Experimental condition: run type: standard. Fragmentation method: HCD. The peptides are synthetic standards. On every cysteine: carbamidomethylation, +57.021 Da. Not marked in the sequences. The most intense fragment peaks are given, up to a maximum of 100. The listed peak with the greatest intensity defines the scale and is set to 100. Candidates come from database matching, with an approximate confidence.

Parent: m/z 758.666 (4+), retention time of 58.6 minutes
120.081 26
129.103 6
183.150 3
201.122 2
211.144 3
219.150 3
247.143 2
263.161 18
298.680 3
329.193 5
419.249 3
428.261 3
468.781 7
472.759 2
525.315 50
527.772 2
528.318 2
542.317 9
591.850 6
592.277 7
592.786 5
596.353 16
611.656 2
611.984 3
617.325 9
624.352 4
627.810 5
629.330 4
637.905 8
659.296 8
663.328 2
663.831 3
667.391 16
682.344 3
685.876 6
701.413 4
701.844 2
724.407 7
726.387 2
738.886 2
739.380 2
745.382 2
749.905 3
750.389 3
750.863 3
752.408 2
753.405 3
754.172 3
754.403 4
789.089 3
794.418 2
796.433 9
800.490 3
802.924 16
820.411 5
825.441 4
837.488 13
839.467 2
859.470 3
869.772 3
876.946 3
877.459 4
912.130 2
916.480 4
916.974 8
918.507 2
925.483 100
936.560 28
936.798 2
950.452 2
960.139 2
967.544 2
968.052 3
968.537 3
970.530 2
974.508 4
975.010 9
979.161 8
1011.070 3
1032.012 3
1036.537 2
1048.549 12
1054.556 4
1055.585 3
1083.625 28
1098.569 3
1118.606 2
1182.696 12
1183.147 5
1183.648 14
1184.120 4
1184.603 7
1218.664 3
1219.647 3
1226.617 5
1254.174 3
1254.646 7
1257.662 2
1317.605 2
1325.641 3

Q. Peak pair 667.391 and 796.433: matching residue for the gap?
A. The distance between the peaks is 129.042, which fits the residue mass of glutamate (E), 129.043.

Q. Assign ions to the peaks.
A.
329.193  y3
428.261  y4
525.315  y5
263.161  y5(2+)
596.353  y6
298.680  y6(2+)
667.391  y7
796.433  y8
1098.569  y11
1226.617  y13
682.344  y14(2+)
738.886  y15(2+)
820.411  y16(2+)
876.946  y17(2+)
925.483  y18(2+)
617.325  y18(3+)
975.010  y19(2+)
1048.549  y20(2+)
968.537  y27(3+)
724.407  b6
837.488  b7
419.249  b7(2+)
936.560  b8
468.781  b8(2+)
1083.625  b9
542.317  b9(2+)
1182.696  b10
591.850  b10(2+)
967.544  b17(2+)
1011.070  b18(2+)
1118.606  b20(2+)
1183.147  b21(2+)
789.089  b21(3+)
1218.664  b22(2+)
1254.174  b23(2+)
916.480  y18-H2O(2+)
916.974  y18-NH3(2+)
1219.647  y23-NH3(2+)
754.172  p-H2O(4+)
754.403  p-NH3(4+)
183.150  int. PI-CO
201.122  int. LS
211.144  int. PI
219.150  int. VF-CO
247.143  int. VF
624.352  int. PIYLH
120.081  imm F
968.052  b17(2+) 13C

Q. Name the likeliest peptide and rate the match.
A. KTLSFFLVFVPIYLHGASSQEAAPVGPR - almost certain

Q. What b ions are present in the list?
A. b6, b7, b8, b9, b10, b17, b18, b20, b21, b22 and b23.